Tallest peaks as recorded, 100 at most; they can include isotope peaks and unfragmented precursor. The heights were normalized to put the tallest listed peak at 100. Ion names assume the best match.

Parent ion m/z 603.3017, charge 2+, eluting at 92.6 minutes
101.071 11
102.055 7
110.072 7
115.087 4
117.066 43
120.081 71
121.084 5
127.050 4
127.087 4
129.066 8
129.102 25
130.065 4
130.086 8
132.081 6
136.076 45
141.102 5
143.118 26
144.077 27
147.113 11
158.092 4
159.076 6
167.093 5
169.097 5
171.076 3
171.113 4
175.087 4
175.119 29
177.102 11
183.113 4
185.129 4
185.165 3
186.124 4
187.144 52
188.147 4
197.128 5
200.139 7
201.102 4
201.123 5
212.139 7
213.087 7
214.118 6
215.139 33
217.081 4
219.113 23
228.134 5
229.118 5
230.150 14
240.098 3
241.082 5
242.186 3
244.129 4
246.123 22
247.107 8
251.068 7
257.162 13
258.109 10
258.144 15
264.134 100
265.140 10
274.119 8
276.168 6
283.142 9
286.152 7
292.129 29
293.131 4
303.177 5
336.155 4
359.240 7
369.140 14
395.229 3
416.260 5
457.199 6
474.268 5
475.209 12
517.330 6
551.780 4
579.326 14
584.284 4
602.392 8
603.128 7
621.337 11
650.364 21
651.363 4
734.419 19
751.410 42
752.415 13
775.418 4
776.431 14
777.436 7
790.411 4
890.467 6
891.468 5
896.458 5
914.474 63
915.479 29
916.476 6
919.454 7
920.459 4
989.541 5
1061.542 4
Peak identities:
101.071: immonium Q
117.066: a1
120.081: immonium F
121.084: immonium F iso1
136.076: immonium Y
158.092: y1-NH3
175.119: y1
264.134: a2
265.140: a2 iso1
274.119: b2-H2O
286.152: y2-NH3
292.129: b2
293.131: b2 iso1
303.177: y2
336.155: internal-YTA
416.260: y3
579.326: y4
650.364: y5
651.363: y5 iso1
751.410: y6
752.415: y6 iso1
896.458: y7-H2O
914.474: y7
915.479: y7 iso1
916.476: y7 iso2
1061.542: y8
Likeliest peptide: (cam)-SFYTAYLQR
Certainty: medium, 80%
Alternative assignments: none found

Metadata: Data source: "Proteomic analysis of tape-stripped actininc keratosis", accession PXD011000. Organism(s): Homo sapiens. Sample details: material: skin stratum corneum (tape strip); clinical group: actinic keratosis lesion. The proteins had been digested by trypsin. Peptides were fragmented with HCD and the spectra were recorded on Q Exactive.